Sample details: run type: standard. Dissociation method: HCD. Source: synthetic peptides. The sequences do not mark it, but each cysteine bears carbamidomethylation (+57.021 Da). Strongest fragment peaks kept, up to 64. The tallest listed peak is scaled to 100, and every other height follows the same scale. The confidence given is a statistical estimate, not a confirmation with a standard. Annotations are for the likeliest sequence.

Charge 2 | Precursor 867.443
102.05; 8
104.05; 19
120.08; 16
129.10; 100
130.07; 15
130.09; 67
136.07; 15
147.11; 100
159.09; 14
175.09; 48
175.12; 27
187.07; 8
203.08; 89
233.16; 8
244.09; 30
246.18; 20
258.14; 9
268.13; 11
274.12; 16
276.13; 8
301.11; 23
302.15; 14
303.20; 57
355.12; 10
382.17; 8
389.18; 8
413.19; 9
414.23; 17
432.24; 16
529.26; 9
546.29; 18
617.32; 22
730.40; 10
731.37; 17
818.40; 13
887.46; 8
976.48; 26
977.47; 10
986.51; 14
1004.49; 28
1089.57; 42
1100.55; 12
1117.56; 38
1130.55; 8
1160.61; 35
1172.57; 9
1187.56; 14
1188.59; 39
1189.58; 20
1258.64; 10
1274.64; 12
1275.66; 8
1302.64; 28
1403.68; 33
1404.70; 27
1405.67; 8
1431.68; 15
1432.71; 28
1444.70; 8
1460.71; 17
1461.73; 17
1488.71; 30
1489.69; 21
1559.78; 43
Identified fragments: 102.05 = immonium E | 104.05 = immonium M | 129.10 = y1-H2O | 130.09 = y1-NH3 | 147.11 = y1 | 159.09 = immonium W | 175.09 = a2 | 187.07 = EG internal | 203.08 = b2 | 244.09 = NE internal | 246.18 = y2 | 258.14 = AVS internal | 274.12 = SW internal | 301.11 = NEG internal | 302.15 = b3 | 303.20 = y3 | 389.18 = b4 | 414.23 = y4-H2O | 432.24 = y4 | 529.26 = y5-NH3 | 546.29 = y5 | 617.32 = y6 | 730.40 = y7 | 731.37 = b6 | 818.40 = b7 | 976.48 = a8 | 1004.49 = b8 | 1089.57 = a9 | 1117.56 = b9 | 1160.61 = a10 | 1188.59 = b10 | 1274.64 = a11 | 1302.64 = b11 | 1431.68 = b12 | 1460.71 = a13 | 1488.71 = b13
Sequence: MAVSWRSWLANEGVK, 99%
Formula: C78H120N22O21S; Calculated mass: 1732.8719 Da; Neutral mass: 1732.871 Da; Order not fixed by the main ion series: M1-A2, W5-R6